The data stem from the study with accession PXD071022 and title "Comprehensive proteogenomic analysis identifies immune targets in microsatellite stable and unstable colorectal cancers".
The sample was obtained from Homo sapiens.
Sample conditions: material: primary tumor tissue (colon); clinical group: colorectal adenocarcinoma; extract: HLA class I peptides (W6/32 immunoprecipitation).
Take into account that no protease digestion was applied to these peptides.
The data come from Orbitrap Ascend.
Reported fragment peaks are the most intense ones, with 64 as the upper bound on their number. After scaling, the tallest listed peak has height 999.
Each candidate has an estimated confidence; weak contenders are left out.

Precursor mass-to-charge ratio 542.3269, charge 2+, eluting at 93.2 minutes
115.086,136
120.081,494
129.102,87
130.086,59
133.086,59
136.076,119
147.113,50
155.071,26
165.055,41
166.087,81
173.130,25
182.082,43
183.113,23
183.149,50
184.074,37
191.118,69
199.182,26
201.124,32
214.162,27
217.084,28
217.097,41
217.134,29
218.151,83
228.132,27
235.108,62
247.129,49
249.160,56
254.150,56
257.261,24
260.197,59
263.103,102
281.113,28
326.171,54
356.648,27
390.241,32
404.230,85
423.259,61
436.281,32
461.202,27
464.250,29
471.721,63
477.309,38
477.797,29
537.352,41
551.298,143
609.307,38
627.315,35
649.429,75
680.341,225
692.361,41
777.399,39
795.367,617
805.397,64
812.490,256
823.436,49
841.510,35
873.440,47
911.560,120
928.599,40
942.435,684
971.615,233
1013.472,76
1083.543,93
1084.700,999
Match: ATVYLIYLK
Confidence in the match: 90%
Alternative assignments: -
Mods: none; Formula: C54H86N10O13; Theoretical neutral mass: 1082.6376 Da; Precursor error: +1.5 ppm; Species: Homo sapiens; Order not shown by the fragments: A1-T2
Annotated peaks:
y1 147.113
y2 260.197
y3 423.259
y5 649.429
y6 812.490
y7 911.560
y1-H2O 129.102
y1-NH3 130.086
b3-H2O 254.150
imm Y 136.076
Probably mixed in: AAFDEFWAK [z=2] - y2 218.151, y3 404.230, y4 551.298, y5 680.341, y6 795.367, y7 942.435, y8 1013.472